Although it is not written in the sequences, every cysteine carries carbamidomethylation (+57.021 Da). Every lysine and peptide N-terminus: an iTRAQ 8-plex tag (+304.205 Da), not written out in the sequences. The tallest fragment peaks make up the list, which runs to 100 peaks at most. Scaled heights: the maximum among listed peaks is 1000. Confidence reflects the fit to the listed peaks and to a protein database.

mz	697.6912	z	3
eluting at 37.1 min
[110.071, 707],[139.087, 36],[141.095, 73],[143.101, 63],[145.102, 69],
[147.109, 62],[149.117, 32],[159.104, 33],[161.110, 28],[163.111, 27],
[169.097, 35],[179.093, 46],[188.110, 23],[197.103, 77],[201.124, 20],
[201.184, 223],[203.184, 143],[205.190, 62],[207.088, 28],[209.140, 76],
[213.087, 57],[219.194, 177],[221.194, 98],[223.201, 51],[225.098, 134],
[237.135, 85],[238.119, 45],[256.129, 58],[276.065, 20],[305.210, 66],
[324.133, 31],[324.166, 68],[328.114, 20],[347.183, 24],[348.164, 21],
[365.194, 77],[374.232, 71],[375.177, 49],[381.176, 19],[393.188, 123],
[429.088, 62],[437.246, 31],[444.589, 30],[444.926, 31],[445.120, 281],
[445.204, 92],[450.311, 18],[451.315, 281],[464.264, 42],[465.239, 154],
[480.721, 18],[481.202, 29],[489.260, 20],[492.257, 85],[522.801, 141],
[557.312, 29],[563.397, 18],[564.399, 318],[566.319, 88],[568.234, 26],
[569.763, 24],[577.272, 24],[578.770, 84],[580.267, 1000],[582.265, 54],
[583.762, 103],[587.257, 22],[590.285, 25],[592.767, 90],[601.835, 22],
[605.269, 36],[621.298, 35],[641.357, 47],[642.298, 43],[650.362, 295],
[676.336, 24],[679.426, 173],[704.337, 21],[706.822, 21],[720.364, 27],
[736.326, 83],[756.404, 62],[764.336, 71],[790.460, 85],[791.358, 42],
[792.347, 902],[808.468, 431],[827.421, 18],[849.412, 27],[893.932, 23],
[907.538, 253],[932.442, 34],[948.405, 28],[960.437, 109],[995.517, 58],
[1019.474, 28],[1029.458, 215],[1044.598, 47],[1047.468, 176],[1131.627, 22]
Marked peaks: {"451.315": "y1 +K", "564.399": "y2 +L", "679.426": "y3 +D", "808.468": "y4 +E", "907.538": "y5 +V", "1044.598": "y6 +H", "522.801": "y6(2+)", "1131.627": "y7 +S", "566.319": "y7(2+)", "601.835": "y8(2+) +A", "650.362": "y9(2+) +P", "756.404": "y11(2+) +PD", "465.239": "b1 +C", "580.267": "b2 +D", "792.347": "b4 +PD", "960.437": "b6 +PA", "1047.468": "b7 +S", "592.767": "b8(2+) +H", "642.298": "b9(2+) +V", "706.822": "b10(2+) +E", "764.336": "b11(2+) +D", "790.460": "y4-18", "557.312": "y7-18(2+)", "641.357": "y9-18(2+)", "1029.458": "b7-18", "583.762": "b8-18(2+)", "437.246": "a1", "932.442": "a6", "1019.474": "a7", "169.097": "internal-PA", "197.103": "internal-SH-28", "207.088": "internal-SH-18", "209.140": "internal-HV-28", "213.087": "internal-DP", "225.098": "internal-SH", "237.135": "internal-HV", "238.119": "internal-PAS-18", "256.129": "internal-PAS", "324.166": "internal-SHV", "328.114": "internal-DPD", "381.176": "internal-PDPA", "393.188": "internal-PASH", "481.202": "internal-HVED", "492.257": "internal-PASHV", "605.269": "internal-PDPASH", "621.298": "internal-PASHVE", "110.071": "immonium H", "305.210": "whole tag"}
Top hit: CDPDPASHVEDLK, high
Modified residues: only the fixed ones | Monoisotopic mass: 2090.0564 Da | Matched intensity: 72% | Cleavages seen: 11 of 12 | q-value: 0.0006 | Protein: Similar to DC8/DC31 protein (Predicted), isoform CRA_b (Nsl1, A6JGY4) | Position in protein: 162-174 | Stretches of unproven order: P3-D4

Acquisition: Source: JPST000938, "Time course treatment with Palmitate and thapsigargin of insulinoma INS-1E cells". Taxonomy: Rattus rattus. Recorded for this sample: material: INS-1E insulinoma cells; strain: INS-1E. Proteins were digested with trypsin. Instrument: LTQ Orbitrap Velos; fragmentation: HCD.